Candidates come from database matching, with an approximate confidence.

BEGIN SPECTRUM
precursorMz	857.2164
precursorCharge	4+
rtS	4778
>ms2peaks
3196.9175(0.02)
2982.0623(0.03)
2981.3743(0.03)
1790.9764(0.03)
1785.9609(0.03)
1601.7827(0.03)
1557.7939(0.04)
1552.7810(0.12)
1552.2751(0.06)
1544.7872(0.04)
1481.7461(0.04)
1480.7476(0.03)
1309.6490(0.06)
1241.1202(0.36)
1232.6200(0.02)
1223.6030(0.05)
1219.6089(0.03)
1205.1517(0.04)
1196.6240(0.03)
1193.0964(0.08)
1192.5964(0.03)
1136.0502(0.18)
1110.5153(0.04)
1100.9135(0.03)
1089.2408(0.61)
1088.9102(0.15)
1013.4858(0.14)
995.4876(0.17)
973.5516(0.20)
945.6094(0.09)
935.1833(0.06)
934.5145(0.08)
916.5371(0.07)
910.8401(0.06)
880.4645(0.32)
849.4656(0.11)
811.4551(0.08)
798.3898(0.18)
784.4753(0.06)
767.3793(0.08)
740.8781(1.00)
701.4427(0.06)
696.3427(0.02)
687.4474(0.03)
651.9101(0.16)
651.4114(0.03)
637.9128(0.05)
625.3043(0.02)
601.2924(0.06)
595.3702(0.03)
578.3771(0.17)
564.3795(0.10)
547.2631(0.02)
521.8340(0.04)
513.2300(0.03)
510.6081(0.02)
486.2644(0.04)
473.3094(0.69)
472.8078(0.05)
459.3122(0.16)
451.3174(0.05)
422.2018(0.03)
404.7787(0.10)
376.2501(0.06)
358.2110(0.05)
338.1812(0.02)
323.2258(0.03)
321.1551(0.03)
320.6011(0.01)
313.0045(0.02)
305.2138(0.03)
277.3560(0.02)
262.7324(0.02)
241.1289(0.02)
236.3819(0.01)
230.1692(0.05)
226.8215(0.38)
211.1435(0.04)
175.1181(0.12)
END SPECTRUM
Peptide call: [+304.2071]-AK[+304.2071]HPLFVTNVDDTRLDDIAAWTYR
Probability: 0.99
Modified residues: a TMTpro tag on the N-terminus and a TMTpro tag on K2
Calculated mass: 3424.8389 Da
Precursor error: -0.7 ppm
Matched intensity: 63%
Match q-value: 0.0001
Measured neutral mass: 3424.836 Da
Stretches of unproven order: T8-D11, T13-R14, W21-T22
Fragment matches: {"175.1181": "y1", "211.1435": "PL internal", "305.2138": "whole tag", "321.1551": "y2-NH3", "338.1812": "y2", "358.2110": "PLF internal", "376.2501": "b1", "404.7787": "b2^2", "422.2018": "y3-NH3", "473.3094": "b3^2", "486.2644": "DTRL internal", "521.8340": "b4^2", "578.3771": "b5^2", "625.3043": "y4", "651.9101": "b6^2", "696.3427": "y5", "701.4427": "b7^2", "740.8781": "y12^2", "767.3793": "y6", "798.3898": "y13^2", "849.4656": "b17^3", "880.4645": "y7", "910.8401": "b19^3", "934.5145": "b20^3", "945.6094": "b3", "973.5516": "b12^2", "995.4876": "y8", "1110.5153": "y9", "1136.0502": "y19^2", "1192.5964": "y20^2", "1193.0964": "y20^2 isotope", "1223.6030": "y10", "1241.1202": "y21^2", "1309.6490": "y22^2", "1480.7476": "y12", "1481.7461": "y12 isotope"}

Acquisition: The proteins were cleaved with trypsin. The experiment used Orbitrap Fusion Lumos as its mass spectrometer.